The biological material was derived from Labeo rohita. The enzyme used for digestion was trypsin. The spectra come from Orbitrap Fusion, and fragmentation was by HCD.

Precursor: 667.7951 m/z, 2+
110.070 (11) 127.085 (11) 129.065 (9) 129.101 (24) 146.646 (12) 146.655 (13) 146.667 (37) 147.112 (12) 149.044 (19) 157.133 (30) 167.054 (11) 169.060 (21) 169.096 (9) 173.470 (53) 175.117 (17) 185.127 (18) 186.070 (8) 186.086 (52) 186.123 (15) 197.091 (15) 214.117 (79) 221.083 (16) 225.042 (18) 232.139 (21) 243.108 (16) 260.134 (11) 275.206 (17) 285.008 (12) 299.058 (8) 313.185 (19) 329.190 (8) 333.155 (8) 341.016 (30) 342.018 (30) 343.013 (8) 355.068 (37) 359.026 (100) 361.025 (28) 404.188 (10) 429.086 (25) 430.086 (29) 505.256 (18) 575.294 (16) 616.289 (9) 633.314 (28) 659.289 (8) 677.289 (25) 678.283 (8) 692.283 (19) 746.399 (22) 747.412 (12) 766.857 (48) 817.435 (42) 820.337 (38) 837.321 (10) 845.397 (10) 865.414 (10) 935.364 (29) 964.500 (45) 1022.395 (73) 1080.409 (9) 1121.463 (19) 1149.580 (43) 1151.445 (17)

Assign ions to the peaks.
ion	m/z
y1	175.117
a2	186.123
b2-NH3	197.091
b2	214.117
y2	232.139
b3	313.185
y6	692.283
y8	820.337
y9	935.364
y10	1022.395
y11	1121.463

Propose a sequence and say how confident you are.
VNVSDGASEEN[Deamidated]GR
Confidence: 95%

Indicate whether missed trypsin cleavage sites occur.
No missed cleavages.